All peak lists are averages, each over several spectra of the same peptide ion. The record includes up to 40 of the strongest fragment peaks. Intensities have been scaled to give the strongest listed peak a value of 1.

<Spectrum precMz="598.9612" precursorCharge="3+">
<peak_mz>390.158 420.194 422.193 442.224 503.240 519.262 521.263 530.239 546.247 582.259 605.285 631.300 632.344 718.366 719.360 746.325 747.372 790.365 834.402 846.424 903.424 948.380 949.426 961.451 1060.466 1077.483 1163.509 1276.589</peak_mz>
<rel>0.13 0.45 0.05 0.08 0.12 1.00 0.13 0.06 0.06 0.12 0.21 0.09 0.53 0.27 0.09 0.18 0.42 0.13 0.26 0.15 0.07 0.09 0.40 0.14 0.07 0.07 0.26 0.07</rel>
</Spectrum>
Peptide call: SKPEYLQDSDIVMNR (99%)
Mods: none | Chemical formula: C76H123N21O27S | Residues whose order the peaks leave open: S1-K2, P3-E4, M13-R15
Ion assignments:
  420.194 y3
  519.262 y4
  632.344 y5
  747.372 y6
  834.402 y7
  949.426 y8
  1077.483 y9
  790.365 y13++
  442.224 b4
  605.285 b5
  718.366 b6
  846.424 b7
  961.451 b8
  1163.509 b10
  582.259 b10++
  1276.589 b11
  1060.466 y9-NH3
  530.239 y9-H2O++
  390.158 internal PEY
  503.240 internal PEYL
  631.300 internal PEYLQ
  746.325 internal PEYLQD
  719.360 b6 isotope

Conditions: Sample: Zea mays. The fragments were produced by CID.